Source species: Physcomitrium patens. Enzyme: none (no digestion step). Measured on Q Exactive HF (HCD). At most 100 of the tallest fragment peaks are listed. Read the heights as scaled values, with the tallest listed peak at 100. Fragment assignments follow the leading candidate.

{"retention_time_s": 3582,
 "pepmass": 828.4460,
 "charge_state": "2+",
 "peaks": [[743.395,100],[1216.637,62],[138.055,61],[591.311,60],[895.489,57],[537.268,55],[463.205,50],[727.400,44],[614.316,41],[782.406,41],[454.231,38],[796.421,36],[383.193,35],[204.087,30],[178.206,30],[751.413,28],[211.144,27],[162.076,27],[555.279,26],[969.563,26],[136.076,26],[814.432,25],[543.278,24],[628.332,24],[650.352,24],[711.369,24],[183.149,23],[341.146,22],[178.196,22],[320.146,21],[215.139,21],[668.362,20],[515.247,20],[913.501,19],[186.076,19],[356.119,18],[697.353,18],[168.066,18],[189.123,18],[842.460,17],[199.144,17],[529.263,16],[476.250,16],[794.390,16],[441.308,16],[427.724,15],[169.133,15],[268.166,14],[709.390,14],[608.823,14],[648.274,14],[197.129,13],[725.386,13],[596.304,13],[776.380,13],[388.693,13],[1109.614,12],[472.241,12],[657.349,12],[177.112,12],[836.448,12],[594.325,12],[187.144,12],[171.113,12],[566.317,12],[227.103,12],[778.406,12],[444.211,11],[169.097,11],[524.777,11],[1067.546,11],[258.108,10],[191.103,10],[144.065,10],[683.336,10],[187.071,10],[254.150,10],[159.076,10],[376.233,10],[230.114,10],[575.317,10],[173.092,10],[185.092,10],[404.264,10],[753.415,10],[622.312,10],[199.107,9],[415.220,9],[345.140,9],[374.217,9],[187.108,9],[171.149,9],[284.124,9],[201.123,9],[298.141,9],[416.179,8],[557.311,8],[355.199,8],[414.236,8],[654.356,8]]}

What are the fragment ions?
* 189.123 = y2
* 743.395 = y8
* 842.460 = y9
* 199.144 = b2
* 415.220 = b4
* 472.241 = b5
* 543.278 = b6
* 614.316 = b7
* 727.400 = b8
* 814.432 = b9
* 913.501 = b10
* 1109.614 = b12
* 171.113 = y2-H2O
* 529.263 = y6-H2O
* 628.332 = y7-H2O
* 725.386 = y8-H2O
* 454.231 = b5-H2O
* 596.304 = b7-H2O
* 709.390 = b8-H2O
* 796.421 = b9-H2O
* 895.489 = b10-H2O
* 171.149 = a2
* 230.114 = int TGA
* 254.150 = int PVG
* 258.108 = int GEA
* 345.140 = int DTGA
* 383.193 = int PVGE
* 555.279 = int PVGEAT

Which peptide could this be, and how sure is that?
VVDTGAALSVPVGEATLG
ID confidence: 99%